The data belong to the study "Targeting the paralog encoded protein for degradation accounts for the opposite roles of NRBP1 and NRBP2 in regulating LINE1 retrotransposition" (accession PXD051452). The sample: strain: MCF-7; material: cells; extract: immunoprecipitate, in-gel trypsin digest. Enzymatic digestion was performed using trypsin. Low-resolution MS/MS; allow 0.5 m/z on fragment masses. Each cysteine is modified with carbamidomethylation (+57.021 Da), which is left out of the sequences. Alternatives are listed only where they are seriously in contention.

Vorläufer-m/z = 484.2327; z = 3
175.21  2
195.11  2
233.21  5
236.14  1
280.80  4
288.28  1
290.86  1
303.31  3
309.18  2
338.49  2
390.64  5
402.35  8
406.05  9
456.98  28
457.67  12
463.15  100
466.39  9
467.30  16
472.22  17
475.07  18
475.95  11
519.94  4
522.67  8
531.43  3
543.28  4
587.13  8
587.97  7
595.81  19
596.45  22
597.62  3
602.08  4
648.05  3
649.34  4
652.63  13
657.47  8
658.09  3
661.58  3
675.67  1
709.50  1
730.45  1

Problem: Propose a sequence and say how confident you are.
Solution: M(+15.99)LEEEKDKEQR (0.99)

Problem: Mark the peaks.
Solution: 233.21 a_2; 280.80 y_4²⁺; 303.31 y_2; 402.35 y_6²⁺; 457.67 y_7-H2O²⁺; 531.43 y_8²⁺; 543.28 y_4-NH3; 595.81 y_9²⁺; 652.63 y_10²⁺

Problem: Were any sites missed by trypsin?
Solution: Yes, 2: after K6 and K8.

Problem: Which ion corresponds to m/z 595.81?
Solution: Ion y_9²⁺ is the peak at m/z 595.81: the last 9 residues (EEEKDKEQR), charge 2+.

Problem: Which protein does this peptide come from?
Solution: Ubinuclein-1 (UBN1, Q9NPG3), residues 478 to 488.

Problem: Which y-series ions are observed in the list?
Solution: y2, y4, y6, y8, y9 and y10.